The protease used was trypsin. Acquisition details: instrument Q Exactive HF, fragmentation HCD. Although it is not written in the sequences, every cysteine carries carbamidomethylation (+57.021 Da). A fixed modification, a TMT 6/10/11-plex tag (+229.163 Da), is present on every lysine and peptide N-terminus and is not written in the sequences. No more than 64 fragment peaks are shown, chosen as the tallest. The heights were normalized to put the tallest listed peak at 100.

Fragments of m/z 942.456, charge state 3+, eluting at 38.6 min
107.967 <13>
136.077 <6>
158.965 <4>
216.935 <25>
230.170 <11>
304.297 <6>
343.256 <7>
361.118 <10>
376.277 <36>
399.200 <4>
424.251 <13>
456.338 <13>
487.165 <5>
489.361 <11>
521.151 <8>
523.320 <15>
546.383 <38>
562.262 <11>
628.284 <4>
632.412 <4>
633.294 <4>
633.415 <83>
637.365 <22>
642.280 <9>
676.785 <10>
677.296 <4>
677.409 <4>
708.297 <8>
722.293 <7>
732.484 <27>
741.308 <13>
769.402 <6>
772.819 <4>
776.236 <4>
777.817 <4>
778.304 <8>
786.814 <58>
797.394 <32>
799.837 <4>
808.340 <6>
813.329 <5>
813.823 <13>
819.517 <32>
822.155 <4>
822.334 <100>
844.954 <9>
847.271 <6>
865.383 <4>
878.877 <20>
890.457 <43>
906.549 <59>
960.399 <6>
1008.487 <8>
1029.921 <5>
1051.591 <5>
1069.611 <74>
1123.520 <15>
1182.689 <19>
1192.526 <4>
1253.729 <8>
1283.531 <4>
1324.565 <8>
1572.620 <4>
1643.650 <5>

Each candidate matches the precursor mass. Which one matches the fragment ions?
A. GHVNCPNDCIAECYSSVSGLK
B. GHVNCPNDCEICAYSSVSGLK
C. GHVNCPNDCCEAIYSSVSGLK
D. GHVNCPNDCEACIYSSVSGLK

(C)
How many b and y ions match? 20 for A, 20 for B, 26 for C and 23 for D.

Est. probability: 0.99
Peaks accounted for:
822.334  b12++
633.415  y4
1069.611  y8
906.549  y7
786.814  b11++
546.383  y3
376.277  y1
797.394  b5
819.517  y6
732.484  y5
637.365  b4
878.877  b13++
1182.689  y9
523.320  b3
1123.520  b8
813.823  b12-NH3++
424.251  b2
562.262  b8++
489.361  y2
230.170  intact tag
361.118  internal CEA
642.280  b9++
778.304  b11-NH3++
1253.729  y10
521.151  internal CCEA
1008.487  b7
722.293  b10++
769.402  a5
136.077  imm(Y)
960.399  b14++
813.329  b12-H2O++
1051.591  y8-H2O
487.165  internal CPND
1643.650  b12
777.817  b11-H2O++
399.200  b5++
1572.620  b11
776.236  internal PNDCCE